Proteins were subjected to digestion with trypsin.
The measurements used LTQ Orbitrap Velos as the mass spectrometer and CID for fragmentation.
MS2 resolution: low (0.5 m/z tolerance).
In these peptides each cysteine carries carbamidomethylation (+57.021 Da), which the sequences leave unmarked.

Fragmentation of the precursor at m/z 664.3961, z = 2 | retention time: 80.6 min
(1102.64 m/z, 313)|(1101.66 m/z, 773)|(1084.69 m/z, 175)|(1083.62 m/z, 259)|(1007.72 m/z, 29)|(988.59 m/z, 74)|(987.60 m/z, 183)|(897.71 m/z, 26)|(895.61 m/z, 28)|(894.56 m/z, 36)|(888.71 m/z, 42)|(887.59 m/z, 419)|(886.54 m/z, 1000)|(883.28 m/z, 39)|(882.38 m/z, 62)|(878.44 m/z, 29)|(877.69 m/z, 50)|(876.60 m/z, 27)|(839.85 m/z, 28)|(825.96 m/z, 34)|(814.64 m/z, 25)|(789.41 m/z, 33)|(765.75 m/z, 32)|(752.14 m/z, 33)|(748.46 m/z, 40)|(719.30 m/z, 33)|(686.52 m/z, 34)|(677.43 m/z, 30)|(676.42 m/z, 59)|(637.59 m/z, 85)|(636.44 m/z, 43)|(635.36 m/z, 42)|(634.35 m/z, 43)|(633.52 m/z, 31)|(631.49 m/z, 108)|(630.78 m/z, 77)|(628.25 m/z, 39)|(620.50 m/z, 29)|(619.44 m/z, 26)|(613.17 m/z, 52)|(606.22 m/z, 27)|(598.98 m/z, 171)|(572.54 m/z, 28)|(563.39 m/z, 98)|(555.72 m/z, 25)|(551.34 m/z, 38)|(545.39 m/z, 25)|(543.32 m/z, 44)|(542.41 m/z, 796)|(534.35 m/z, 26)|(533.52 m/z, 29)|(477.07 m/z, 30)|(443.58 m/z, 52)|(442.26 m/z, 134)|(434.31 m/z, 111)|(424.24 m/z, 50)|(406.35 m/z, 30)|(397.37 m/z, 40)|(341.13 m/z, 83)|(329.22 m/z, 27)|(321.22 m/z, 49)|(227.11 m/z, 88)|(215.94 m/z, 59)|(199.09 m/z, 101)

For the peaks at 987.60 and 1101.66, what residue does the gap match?
A gap of 114.06 fits asparagine (N), residue mass 114.04.

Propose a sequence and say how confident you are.
1. LINTPLLEISSK (0.99)

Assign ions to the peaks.
321.22 is y(3), 434.31 is y(4), 563.39 is y(5), 676.42 is y(6), 789.41 is y(7), 886.54 is y(8), 987.60 is y(9), 1101.66 is y(10), 551.34 is y(10)^2+, 227.11 is b(2), 341.13 is b(3), 442.26 is b(4), 894.56 is b(8), 1007.72 is b(9), 545.39 is y(5)-H2O, 1083.62 is y(10)-H2O, 542.41 is y(10)-H2O^2+, 598.98 is y(11)-H2O^2+, 424.24 is b(4)-H2O, 634.35 is b(6)-H2O, 748.46 is b(7)-NH3, 876.60 is b(8)-H2O, 199.09 is a(2), 677.43 is y(6) iso1, 887.59 is y(8) iso1, 988.59 is y(9) iso1, 1084.69 is y(10)-H2O iso1, 1102.64 is y(10) iso1

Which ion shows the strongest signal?
That's y(8) at m/z 886.54, in other words the last 8 residues (PLLEISSK), charge 1+.